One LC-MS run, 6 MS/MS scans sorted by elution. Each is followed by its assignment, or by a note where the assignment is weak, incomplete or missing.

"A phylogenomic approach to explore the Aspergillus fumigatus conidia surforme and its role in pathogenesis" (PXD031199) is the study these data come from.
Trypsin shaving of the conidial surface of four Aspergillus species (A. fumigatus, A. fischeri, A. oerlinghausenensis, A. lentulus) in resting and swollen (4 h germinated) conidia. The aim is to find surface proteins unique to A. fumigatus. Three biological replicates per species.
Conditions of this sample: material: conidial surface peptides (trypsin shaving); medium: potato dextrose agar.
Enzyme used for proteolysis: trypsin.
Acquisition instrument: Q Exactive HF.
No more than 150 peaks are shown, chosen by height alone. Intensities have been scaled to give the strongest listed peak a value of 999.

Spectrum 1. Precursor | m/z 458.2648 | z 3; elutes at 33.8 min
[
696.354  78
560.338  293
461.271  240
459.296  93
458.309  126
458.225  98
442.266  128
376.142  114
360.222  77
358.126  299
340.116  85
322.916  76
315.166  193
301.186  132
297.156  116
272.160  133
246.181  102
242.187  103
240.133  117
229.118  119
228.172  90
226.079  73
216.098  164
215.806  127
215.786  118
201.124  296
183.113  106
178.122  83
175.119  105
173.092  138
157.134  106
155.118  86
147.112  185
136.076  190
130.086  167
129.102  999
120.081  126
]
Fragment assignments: 129.10: y1-H2O, 130.09: y1-NH3, 147.11: y1, 228.17: y2-H2O, 240.13: b2-H2O, 246.18: y2, 272.16: b5^2, 297.16: internal VTN-H2O, 315.17: internal VTN, 360.22: y3, 442.27: b4, 461.27: y4, 560.34: y5
Candidate: KELATNGVVTNVK
Confidence: confident
PTMs: none; Explained intensity: 48%; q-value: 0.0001

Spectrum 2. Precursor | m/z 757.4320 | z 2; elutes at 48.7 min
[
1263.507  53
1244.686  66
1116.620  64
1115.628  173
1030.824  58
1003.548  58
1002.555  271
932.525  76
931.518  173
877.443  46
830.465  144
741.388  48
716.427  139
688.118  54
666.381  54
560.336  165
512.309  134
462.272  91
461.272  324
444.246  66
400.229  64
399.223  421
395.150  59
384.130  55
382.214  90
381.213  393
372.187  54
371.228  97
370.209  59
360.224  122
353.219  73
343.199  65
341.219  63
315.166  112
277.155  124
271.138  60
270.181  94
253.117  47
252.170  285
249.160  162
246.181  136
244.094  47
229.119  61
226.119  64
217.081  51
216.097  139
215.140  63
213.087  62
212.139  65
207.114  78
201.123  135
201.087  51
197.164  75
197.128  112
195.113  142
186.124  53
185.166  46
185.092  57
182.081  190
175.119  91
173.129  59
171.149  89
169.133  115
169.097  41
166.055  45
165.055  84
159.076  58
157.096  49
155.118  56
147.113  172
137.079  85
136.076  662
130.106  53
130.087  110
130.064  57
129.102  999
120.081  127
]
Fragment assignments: 129.10: y1-H2O, 130.09: y1-NH3, 130.11: y1-H2O+i, 147.11: y1, 157.10: internal GV, 173.13: internal VT-CO, 201.12: internal VT, 216.10: internal TN, 246.18: y2, 252.17: b2-H2O, 270.18: b2, 271.14: internal NGV, 315.17: internal VTN, 343.20: y3-NH3, 360.22: y3, 370.21: internal NGVV, 371.23: a3, 372.19: internal TNGV, 381.21: b3-H2O, 382.21: b3-H2O+i, 399.22: b3, 400.23: b3+i, 444.25: y4-NH3, 461.27: y4, 462.27: y4+i, 512.31: b4, 560.34: y5, 666.38: b6-H2O, 716.43: y7, 830.47: y8, 931.52: y9, 932.53: y9+i, 1002.56: y10, 1115.63: y11, 1244.69: y12
Candidate: (fo)-IKELATNGVVTNVK
Confidence: probable
PTMs: formylation on the N-terminus; Explained intensity: 60%; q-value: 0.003

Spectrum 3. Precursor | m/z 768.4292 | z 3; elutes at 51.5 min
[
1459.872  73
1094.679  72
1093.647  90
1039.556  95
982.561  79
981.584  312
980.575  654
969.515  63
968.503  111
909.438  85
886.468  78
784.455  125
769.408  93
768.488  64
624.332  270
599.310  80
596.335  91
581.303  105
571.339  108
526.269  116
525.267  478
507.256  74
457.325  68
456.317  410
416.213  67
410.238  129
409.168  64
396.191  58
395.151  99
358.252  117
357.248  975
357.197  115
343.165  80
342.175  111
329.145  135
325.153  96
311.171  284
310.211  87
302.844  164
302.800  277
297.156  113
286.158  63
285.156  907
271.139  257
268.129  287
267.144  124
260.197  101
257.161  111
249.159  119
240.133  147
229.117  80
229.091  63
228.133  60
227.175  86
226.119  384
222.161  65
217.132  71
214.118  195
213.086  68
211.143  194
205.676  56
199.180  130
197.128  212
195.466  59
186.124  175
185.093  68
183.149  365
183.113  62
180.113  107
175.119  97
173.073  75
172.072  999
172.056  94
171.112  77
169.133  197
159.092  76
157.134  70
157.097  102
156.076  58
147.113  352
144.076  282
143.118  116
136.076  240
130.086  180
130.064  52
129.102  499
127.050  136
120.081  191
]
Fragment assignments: 129.10: y1-H2O, 130.09: y1-NH3, 143.12: internal GL-CO, 144.08: a2, 147.11: y1, 157.10: internal GV, 169.13: internal PV-CO, 171.11: internal GL, 172.07: b2, 173.07: b2+i, 183.15: internal IP-CO, 186.12: internal VN-CO, 197.13: internal PV, 211.14: internal IP, 214.12: internal VN, 228.13: internal AGV, 229.09: internal NN, 229.12: internal VE, 257.16: a3, 260.20: y2, 267.14: b3-H2O, 268.13: b3-NH3, 271.14: internal GVN, 285.16: b3, 286.16: b3+i, 310.21: internal IPV, 311.17: internal PVN, 329.15: internal NVD, 342.18: internal AGVN, 357.25: y3, 358.25: y3+i, 396.19: b5-NH3, 410.24: internal PVNV, 456.32: y4, 457.33: y4+i, 525.27: internal PVNVD, 526.27: internal PVNVD+i, 571.34: y5, 624.33: internal PVNVDV, 784.46: y7, 980.58: y9, 981.58: y9+i
Candidate: NGLAGVNVENNKIPVNVDVPIK
Confidence: probable
PTMs: none; Explained intensity: 69%; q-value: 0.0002

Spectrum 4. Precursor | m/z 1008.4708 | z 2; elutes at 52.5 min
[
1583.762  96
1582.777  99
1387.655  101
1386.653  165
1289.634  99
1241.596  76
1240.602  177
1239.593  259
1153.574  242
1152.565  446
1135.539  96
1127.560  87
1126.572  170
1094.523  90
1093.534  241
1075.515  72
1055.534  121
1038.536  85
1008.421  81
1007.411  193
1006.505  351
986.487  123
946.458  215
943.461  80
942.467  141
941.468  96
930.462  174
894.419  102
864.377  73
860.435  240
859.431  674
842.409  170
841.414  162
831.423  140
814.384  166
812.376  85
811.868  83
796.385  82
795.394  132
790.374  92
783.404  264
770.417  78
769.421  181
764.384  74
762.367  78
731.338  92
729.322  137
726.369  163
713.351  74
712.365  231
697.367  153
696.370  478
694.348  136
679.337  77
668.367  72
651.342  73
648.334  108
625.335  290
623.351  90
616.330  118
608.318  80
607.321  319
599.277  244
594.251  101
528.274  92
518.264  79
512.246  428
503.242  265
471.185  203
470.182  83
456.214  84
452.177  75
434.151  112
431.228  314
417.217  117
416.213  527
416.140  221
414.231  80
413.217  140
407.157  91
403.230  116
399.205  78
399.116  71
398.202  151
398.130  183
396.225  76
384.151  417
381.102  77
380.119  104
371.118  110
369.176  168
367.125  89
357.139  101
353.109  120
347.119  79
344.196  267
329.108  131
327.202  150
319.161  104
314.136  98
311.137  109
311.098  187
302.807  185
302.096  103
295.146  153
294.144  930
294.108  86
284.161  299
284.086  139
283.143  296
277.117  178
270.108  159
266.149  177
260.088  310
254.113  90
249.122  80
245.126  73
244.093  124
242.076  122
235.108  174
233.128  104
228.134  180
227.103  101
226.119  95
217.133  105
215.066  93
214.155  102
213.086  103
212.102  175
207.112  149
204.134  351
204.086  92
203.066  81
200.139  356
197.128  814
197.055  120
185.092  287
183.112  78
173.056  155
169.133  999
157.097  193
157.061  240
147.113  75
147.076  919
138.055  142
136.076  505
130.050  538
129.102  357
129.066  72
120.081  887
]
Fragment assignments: 120.08: imm. F, 129.07: y1-H2O, 130.05: y1-NH3, 136.08: imm. Y, 147.08: y1, 173.06: b2, 242.08: b3-H2O, 260.09: b3, 266.15: internal SPV-H2O, 277.12: y2-NH3, 284.16: internal SPV, 294.14: y2, 295.15: y2+i, 329.11: b4-H2O, 344.20: internal PVF, 347.12: b4, 384.15: internal PNGD, 414.23: internal GDKL, 416.14: b5-H2O, 431.23: internal SPVF, 434.15: b5, 512.25: internal PNGDK, 769.42: y6, 864.38: b9, 941.47: y8, 1135.54: y10-NH3, 1152.57: y10, 1153.57: y10+i, 1239.59: y11, 1240.60: y11+i, 1241.60: y11+2i, 1386.65: y12, 1387.66: y12+i, 1582.78: y14
Candidate: GDSSSPVFSPNGDKLAYFQ
Confidence: confident
PTMs: none; Explained intensity: 33%; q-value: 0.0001

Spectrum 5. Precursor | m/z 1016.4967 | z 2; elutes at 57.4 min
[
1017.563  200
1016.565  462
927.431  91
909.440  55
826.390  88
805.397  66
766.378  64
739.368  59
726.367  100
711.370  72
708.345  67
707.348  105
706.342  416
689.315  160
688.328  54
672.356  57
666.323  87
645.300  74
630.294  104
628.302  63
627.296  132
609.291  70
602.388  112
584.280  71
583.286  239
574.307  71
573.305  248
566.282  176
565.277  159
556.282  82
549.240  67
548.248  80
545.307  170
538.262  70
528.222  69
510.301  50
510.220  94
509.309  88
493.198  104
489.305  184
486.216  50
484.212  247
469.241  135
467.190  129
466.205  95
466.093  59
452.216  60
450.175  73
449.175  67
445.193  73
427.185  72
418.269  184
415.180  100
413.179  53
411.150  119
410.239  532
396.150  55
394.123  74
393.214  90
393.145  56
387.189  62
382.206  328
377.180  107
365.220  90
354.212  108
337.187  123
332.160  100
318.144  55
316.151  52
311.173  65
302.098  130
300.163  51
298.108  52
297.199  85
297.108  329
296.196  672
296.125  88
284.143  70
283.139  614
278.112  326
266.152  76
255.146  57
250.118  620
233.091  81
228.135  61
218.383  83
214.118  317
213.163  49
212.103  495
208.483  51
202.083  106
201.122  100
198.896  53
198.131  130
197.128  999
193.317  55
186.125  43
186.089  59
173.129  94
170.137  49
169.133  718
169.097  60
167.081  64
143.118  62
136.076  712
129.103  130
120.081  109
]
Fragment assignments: 136.08: imm. Y, 202.08: b2, 278.11: y2-H2O, 283.14: internal PNA, 284.14: internal PNA+i, 296.13: y2, 296.20: internal VVP, 297.20: internal VVP+i, 316.15: internal DTV, 393.15: y3-H2O, 394.12: y3-NH3, 396.15: b4-NH3, 411.15: y3, 413.18: b4, 445.19: internal SLED, 466.21: b5-H2O, 467.19: b5-NH3, 469.24: internal PNAVS, 484.21: b5, 493.20: y4-NH3, 510.22: y4, 565.28: b6-H2O, 583.29: b6, 609.29: y5, 689.32: y6-NH3, 706.34: y6, 707.35: y6+i, 708.35: y6+2i, 766.38: b8-NH3
Candidate: SNPNAVSLEDTVVPVVN(deam)YN
Confidence: likely
Other possibilities: SNPNAVSLEDTVVPVVNYN(deam) [unlikely]
Localization is not certain.

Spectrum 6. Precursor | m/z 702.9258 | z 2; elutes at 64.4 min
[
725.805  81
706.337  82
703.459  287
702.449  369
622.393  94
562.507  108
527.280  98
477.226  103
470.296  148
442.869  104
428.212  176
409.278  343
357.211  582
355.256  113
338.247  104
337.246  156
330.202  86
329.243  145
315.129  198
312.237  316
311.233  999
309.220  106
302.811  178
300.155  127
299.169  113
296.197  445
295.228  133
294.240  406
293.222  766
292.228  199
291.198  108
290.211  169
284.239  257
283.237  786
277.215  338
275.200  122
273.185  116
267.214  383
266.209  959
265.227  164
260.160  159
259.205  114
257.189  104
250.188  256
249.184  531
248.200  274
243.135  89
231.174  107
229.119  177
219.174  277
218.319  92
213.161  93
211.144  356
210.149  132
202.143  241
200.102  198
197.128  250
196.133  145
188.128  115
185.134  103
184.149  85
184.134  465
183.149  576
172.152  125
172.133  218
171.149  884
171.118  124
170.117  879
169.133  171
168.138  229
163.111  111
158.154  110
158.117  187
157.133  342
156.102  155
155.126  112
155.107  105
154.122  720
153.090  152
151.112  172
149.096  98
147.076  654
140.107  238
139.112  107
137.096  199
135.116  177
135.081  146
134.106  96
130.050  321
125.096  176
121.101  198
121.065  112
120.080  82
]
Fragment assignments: 130.05: y1-NH3, 147.08: y1, 229.12: b2, 243.14: y2-NH3, 260.16: y2, 300.16: b3, 357.21: y3, 428.21: b4, 470.30: y4, 527.28: b5
Candidate: LDAQVPVVLLPIQ
Confidence: probable
PTMs: none; Explained intensity: 11%; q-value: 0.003